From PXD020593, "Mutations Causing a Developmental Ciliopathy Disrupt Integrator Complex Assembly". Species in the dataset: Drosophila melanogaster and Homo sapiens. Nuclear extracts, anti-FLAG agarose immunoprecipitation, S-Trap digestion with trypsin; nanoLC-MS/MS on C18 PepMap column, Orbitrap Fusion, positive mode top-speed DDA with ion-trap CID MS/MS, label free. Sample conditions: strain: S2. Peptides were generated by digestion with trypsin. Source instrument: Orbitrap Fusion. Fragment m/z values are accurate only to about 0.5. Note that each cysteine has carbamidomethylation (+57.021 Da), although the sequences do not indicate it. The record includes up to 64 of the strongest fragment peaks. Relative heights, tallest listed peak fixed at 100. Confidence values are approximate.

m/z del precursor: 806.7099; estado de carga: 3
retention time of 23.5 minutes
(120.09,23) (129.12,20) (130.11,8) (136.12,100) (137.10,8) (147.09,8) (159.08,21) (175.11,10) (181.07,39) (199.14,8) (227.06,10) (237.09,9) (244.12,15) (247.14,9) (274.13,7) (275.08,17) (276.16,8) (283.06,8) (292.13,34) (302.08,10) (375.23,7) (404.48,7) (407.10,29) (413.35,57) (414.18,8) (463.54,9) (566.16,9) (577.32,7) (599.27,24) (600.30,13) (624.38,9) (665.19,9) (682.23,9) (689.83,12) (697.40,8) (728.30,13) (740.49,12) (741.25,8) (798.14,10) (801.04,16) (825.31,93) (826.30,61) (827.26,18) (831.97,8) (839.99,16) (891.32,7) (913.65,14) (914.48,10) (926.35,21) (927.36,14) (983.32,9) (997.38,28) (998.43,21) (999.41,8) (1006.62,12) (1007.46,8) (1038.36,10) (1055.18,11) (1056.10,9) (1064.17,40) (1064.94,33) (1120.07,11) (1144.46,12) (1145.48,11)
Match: YQDWFQDKYFATPESHSLR, probability 0.99
Modifications: none
Formula: C112H152N28O33
Theoretical neutral mass: 2417.1077 Da
Precursor error: +0.1 ppm
Intensity explained: 62%
Bond coverage: 12 of 18
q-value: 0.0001
Protein's organism: Drosophila melanogaster
Peak assignments:
175.11: y1
375.23: y3
599.27: y5
728.30: y6
825.31: y7
413.35: y7++
926.35: y8
1144.46: y10
839.99: y14++
913.65: y15++
1006.62: y16++
1064.17: y17++
292.13: b2
407.10: b3
983.32: b7
682.23: b16+++
274.13: b2-H2O
275.08: b2-NH3
997.38: y9 or y16-H2O++
801.04: precursor-H2O+++
120.09: imm F
136.12: imm Y
159.08: imm W
826.30: y7 M+1
927.36: y8 M+1
1145.48: y10 M+1